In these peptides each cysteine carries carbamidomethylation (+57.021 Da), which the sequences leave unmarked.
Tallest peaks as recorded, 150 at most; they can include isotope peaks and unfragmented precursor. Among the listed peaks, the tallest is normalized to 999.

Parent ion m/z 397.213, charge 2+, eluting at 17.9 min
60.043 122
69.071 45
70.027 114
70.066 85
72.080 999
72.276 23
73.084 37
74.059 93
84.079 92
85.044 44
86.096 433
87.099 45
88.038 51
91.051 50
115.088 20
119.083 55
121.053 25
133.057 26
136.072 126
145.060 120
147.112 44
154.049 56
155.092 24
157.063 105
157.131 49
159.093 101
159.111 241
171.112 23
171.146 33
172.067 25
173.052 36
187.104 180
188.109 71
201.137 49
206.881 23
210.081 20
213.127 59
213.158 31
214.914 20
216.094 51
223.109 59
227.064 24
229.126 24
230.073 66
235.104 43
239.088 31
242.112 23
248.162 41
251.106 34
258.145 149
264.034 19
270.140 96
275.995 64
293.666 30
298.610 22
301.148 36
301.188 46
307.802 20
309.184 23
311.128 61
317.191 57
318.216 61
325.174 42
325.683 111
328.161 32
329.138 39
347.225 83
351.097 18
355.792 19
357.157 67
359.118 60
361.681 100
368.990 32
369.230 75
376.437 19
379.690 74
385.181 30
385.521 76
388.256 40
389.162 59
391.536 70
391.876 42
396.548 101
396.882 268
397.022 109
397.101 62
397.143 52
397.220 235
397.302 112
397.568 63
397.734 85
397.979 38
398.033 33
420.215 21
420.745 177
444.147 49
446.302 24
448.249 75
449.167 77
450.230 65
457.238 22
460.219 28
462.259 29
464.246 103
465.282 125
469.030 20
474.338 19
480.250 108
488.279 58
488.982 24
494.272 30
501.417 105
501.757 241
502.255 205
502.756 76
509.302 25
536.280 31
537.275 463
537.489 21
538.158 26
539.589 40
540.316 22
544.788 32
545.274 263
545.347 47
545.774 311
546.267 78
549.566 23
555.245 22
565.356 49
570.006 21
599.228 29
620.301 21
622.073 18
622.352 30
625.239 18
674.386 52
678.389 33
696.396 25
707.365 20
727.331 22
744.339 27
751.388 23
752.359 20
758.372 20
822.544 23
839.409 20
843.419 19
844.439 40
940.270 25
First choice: DGGVFK(carb)K 60%
Neutral mass: 792.411 Da
Marked peaks: immonium V at 72.080; immonium V M+1 at 73.084; a1 at 88.038; a2 at 145.060; y1 at 147.112; b2 at 173.052; b3 at 230.073; a4 at 301.148; y2-NH3 at 301.188; b4-H2O at 311.128; y2 at 318.216; b4 at 329.138; y3-NH3 at 448.249; y3 at 465.282; y6 at 678.389

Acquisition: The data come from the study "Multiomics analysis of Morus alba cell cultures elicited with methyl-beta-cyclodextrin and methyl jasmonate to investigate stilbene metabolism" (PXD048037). Biological source: Morus alba. Sample details: material: suspension culture cells; extract: total protein, phenol extraction, tryptic digest. The digestion used trypsin. Instrument = 6550 iFunnel Q-TOF LC/MS; fragmentation = CID.